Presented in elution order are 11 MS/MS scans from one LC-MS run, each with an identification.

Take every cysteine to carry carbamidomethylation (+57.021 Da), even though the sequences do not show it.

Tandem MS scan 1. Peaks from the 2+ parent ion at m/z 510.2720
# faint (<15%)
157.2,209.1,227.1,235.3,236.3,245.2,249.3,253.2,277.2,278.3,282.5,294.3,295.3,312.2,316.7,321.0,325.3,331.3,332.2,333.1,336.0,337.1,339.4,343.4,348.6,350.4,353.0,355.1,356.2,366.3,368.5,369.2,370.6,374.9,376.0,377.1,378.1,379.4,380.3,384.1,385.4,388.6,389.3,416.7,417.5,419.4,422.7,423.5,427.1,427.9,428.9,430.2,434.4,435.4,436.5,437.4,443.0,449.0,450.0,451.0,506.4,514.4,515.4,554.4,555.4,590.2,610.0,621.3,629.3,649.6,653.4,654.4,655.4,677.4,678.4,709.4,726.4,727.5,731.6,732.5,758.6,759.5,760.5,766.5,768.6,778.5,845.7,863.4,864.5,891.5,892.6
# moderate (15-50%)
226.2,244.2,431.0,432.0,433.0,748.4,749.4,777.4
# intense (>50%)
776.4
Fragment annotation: 776.4: b7 | 244.2: y2 | 748.4: a7 | 777.4: b7 M+1 | 226.2: y2-H2O | 339.4: b6++ | 677.4: b6 | 726.4: y7 | 759.5: b7-NH3 | 863.4: y8 | 678.4: b6 M+1 | 277.2: b2-NH3 | 514.4: y5 | 727.5: y7 M+1 | 294.3: b2 | 629.3: y6 | 343.4: y3 | 515.4: y5 M+1 | 864.5: y8 M+1 | 760.5: b7-NH3 M+1
Peptide: RHPDGNVPK (confidence 99%)

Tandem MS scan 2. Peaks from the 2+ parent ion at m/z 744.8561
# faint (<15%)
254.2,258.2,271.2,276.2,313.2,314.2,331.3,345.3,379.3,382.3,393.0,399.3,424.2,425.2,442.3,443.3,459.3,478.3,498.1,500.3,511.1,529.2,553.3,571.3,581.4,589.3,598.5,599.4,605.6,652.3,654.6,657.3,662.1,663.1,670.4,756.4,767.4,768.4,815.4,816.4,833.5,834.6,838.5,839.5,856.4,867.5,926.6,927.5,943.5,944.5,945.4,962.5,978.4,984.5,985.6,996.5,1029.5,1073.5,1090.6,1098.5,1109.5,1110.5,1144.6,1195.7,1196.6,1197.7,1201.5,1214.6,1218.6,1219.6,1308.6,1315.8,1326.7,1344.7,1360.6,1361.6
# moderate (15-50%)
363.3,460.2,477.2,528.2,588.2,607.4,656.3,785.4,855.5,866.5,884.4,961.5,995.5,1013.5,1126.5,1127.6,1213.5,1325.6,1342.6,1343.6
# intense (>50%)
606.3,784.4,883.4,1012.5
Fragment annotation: 883.4: b7 | 1012.5: b8 | 784.4: b6 | 606.3: y5 | 528.2: b4 | 1342.6: b11 | 477.2: y4 | 1126.5: b9 | 884.4: b7 M+1 | 1013.5: b8 M+1 | 656.3: b5 | 1343.6: b11 M+1 | 1127.6: b9 M+1 | 588.2: y5-H2O | 607.4: y5 M+1 | 460.2: y4-NH3 | 1213.5: b10 | 363.3: y3 | 866.5: b7-NH3 | 785.4: b6 M+1 | 995.5: b8-NH3 | 961.5: y8 | 1325.6: b11-NH3 | 657.3: b5 M+1 | 442.3: b7++ | 944.5: y8-NH3 | 984.5: a8 | 833.5: y7 | 816.4: y7-NH3 | 767.4: b6-NH3 | 756.4: a6 | 1109.5: b9-NH3 | 1214.6: b10 M+1 | 1326.7: b11-NH3 M+1 | 1090.6: y9 | 1218.6: y10 | 996.5: b8-NH3 M+1 | 529.2: b4 M+1 | 1201.5: y10-NH3 | 478.3: y4 M+1 | 1196.6: b10-NH3 | 258.2: y2-H2O | 500.3: a4 | 276.2: y2 | 511.1: b4-NH3 | 459.3: y4-H2O | 815.4: y7-H2O | 867.5: b7-NH3 M+1 | 945.4: y8-NH3 M+1 | 254.2: b2-NH3 | 962.5: y8 M+1 | 271.2: b2 | 1073.5: y9-NH3 | 399.3: b3 | 768.4: b6-NH3 M+1 | 1197.7: b10-NH3 M+1 | 382.3: b3-NH3 | 943.5: y8-H2O | 1110.5: b9-NH3 M+1 | 1098.5: a9 | 834.6: y7 M+1 | 1219.6: y10 M+1
Peptide: NRQEQQVENSEK (confidence 99%)

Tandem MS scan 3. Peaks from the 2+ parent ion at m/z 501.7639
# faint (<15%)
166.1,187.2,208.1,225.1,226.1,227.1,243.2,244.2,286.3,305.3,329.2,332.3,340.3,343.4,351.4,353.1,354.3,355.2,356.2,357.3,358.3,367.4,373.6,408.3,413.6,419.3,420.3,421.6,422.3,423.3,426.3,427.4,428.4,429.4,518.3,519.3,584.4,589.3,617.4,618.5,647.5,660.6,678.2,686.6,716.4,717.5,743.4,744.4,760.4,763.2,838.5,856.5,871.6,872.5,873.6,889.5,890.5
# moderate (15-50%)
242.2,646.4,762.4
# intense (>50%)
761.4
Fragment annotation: 761.4: y8 | 762.4: y8 M+1 | 646.4: y7 | 242.2: b2 | 419.3: y4 | 518.3: y5 | 357.3: b3 | 872.5: y9-NH3 | 225.1: b2-NH3 | 889.5: y9 | 647.5: y7 M+1 | 873.6: y9-NH3 M+1 | 589.3: y6 | 420.3: y4 M+1 | 743.4: y8-H2O | 305.3: y3 | 519.3: y5 M+1 | 890.5: y9 M+1 | 358.3: b3 M+1
Peptide: IQDGAVNSAK (confidence 99%)

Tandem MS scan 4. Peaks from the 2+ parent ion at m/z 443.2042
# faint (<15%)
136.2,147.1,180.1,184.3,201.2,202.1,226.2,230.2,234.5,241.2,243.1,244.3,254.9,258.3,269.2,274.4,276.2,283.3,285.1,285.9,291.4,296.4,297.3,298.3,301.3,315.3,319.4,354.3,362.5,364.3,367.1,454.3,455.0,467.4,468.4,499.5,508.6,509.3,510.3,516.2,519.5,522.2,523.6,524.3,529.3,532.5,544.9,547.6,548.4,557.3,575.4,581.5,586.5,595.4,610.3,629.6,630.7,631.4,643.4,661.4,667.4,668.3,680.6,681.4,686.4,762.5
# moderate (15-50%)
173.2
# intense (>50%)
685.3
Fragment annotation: 685.3: y5 | 173.2: a2 | 201.2: b2 | 522.2: y4 | 276.2: y2 | 610.3: b5 | 364.3: b3 | 686.4: y5 M+1 | 258.3: y2-H2O | 667.4: y5-H2O
Peptide: SLYMDEK (confidence 95%)

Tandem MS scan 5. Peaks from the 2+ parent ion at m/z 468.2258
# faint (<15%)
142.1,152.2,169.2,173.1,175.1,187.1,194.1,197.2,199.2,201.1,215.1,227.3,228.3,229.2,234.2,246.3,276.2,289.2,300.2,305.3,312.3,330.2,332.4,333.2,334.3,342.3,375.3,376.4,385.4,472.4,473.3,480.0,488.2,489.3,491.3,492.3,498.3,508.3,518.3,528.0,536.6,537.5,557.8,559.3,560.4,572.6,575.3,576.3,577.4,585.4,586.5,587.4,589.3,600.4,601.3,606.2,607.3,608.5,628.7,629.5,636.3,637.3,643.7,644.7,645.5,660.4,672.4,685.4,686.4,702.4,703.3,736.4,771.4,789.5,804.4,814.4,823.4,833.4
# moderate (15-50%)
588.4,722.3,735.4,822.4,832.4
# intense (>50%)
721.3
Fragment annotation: 721.3: y6 | 822.4: y7 | 722.3: y6 M+1 | 215.1: b2 | 606.2: y5 | 823.4: y7 M+1 | 187.1: a2 | 491.3: y4 | 607.3: y5 M+1 | 312.3: b3-H2O | 234.2: y2 | 330.2: b3 | 492.3: y4 M+1
Peptide: LTDDAWSK (confidence 99%)

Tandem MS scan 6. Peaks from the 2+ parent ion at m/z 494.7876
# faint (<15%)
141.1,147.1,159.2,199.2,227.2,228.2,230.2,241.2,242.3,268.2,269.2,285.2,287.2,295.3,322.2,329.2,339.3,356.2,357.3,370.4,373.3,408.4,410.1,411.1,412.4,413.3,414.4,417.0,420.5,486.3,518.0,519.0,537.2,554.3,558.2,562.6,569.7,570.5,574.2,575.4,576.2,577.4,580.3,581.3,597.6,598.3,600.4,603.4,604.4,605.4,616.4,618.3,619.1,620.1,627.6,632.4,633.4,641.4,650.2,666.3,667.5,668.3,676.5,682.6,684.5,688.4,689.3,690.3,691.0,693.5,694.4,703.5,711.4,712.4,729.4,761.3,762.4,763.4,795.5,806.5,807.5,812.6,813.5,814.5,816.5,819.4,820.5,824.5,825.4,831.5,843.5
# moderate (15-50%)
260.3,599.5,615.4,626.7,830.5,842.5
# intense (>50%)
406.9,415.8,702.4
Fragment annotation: 702.4: y6 | 415.8: y7++ | 406.9: y7-H2O++ | 830.5: y7 | 842.5: b8 | 615.4: y5 | 260.3: y2 | 813.5: y7-NH3 | 729.4: b7 | 824.5: b8-H2O | 703.5: y6 M+1 | 711.4: b7-H2O | 147.1: y1 | 812.6: y7-H2O | 269.2: b3-H2O | 831.5: y7 M+1 | 373.3: y3 | 843.5: b8 M+1 | 684.5: y6-H2O | 287.2: b3
Peptide: GTQSELLIK (confidence 99%)

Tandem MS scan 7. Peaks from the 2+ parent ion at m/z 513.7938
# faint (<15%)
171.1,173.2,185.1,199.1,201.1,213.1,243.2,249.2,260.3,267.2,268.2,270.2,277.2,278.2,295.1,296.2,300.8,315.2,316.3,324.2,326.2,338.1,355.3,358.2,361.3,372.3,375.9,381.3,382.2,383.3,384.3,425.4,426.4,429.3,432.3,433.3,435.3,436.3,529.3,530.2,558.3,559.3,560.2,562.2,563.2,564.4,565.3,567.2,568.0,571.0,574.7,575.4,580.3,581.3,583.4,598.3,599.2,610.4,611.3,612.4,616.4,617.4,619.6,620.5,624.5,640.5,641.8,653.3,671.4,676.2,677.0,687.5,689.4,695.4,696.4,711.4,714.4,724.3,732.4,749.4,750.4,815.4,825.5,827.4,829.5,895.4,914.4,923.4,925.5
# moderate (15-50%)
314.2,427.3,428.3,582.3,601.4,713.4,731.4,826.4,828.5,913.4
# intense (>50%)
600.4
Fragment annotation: 600.4: y6 | 828.5: y8 | 713.4: y7 | 601.4: y6 M+1 | 314.2: b3 | 427.3: b4 | 582.3: y6-H2O | 829.5: y8 M+1 | 714.4: y7 M+1 | 296.2: b3-H2O | 749.4: b8-H2O | 199.1: b2 | 432.3: y4 | 925.5: y9 | 171.1: a2 | 260.3: y2 | 361.3: y3
Peptide: TPDLPAATLK (confidence 99%)

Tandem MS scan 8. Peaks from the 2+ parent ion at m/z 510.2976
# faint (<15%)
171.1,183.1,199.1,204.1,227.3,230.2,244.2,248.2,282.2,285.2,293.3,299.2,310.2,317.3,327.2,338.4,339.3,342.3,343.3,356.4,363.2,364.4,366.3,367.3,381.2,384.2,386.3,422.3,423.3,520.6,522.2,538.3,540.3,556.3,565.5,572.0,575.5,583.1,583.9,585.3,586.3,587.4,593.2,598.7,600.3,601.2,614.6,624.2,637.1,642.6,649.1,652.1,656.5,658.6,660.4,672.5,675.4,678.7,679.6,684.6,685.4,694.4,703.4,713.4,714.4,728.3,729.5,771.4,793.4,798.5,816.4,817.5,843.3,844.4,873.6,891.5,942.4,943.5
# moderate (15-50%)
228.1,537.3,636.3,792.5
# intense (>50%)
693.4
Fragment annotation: 693.4: y7 | 537.3: y5 | 792.5: y8 | 228.1: b3 | 636.3: y6 | 327.2: b4 | 384.2: b5 | 816.4: b9 | 299.2: a4 or y3-H2O | 540.3: b7 | 694.4: y7 M+1 | 703.4: b8 | 317.3: y3 | 891.5: y9 | 204.1: y2 | 366.3: b5-H2O | 793.4: y8 M+1 | 873.6: b10 | 538.3: y5 M+1 | 817.5: b9 M+1
Peptide: GAVVGVGYLGK (confidence 99%)

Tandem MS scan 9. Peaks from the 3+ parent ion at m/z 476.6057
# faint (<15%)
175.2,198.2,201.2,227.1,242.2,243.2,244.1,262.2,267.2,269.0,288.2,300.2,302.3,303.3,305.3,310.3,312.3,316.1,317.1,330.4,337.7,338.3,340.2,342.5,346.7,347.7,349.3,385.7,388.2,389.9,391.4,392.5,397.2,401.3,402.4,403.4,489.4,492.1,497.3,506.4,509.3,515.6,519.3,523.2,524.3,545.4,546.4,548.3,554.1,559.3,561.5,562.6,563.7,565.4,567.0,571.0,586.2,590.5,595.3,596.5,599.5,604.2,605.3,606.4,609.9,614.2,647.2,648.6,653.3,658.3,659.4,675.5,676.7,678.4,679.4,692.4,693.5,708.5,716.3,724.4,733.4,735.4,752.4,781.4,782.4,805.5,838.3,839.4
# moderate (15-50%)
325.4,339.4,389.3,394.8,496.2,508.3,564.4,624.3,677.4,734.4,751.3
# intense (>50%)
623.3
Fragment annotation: 623.3: y5 | 564.4: b5 | 677.4: b6 | 508.3: y4 | 339.4: b6++ | 624.3: y5 M+1 | 751.3: y6 | 734.4: y6-NH3 | 288.2: y2 | 338.3: b3 | 678.4: b6 M+1 | 565.4: b5 M+1 | 605.3: y5-H2O | 509.3: y4 M+1 | 752.4: y6 M+1 | 805.5: b7 | 175.2: y1 | 735.4: y6-NH3 M+1 | 606.4: y5-H2O M+1
Peptide: LHSLLLQDGYLR (confidence 99%)

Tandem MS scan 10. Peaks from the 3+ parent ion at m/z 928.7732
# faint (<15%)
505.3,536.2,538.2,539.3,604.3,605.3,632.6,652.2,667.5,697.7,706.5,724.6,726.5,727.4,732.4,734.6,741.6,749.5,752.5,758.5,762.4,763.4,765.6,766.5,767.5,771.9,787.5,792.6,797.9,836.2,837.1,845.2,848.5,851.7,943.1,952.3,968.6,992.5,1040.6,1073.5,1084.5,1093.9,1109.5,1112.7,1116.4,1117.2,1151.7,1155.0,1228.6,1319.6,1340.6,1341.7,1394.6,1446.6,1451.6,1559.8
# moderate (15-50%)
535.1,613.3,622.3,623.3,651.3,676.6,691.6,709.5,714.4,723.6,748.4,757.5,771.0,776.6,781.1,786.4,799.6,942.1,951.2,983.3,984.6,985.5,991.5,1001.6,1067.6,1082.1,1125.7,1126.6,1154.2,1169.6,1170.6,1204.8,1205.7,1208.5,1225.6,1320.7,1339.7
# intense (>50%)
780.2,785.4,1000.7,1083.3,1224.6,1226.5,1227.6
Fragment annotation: 1226.5: y12 | 785.4: y7 | 780.2: b15++ or y15++ | 1000.7: b20++ | 1227.6: y12 M+1 | 983.3: y9 | 1082.1: b21++ | 786.4: y7 M+1 | 723.6: b14++ | 1125.7: b22++ | 1339.7: y13 | 651.3: b6 | 622.3: y6 | 951.2: b19++ | 1169.6: y11 | 1067.6: y21++ | 1154.2: b23++ | 1204.8: b24++ | 613.3: b12++ | 1340.6: y13 M+1 | 538.2: b5 | 762.4: b7-H2O | 837.1: b17++ | 1112.7: y10 | 1559.8: y15 | 652.2: b6 M+1 | 1319.6: b26++
Peptide: ASEHIIEM(+15.99)GPGSGYLGGEVVYSGTTEK (confidence 99%)

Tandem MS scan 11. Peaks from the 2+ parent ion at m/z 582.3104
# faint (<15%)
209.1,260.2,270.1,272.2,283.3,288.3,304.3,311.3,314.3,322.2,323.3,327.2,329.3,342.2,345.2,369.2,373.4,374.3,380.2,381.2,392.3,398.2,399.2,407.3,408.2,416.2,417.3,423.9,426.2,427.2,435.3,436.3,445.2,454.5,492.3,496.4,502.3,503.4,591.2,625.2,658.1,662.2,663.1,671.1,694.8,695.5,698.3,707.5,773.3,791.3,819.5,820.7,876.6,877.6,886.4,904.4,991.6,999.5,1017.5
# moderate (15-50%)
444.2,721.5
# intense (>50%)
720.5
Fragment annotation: 720.5: y5 | 444.2: b5 | 721.5: y5 M+1 | 416.2: a5 | 876.6: b8 | 426.2: b5-H2O | 373.4: b4 | 345.2: a4 | 288.3: y2 | 877.6: b8 M+1 | 445.2: b5 M+1 | 427.2: b5-H2O M+1 | 374.3: b4 M+1
Peptide: ATSLAM(+15.99)REIR (confidence 90%)

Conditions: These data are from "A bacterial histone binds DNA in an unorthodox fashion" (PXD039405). The protease here was trypsin. Fragmentation technique: CID. Expect fragment mass errors of up to 0.5 m/z.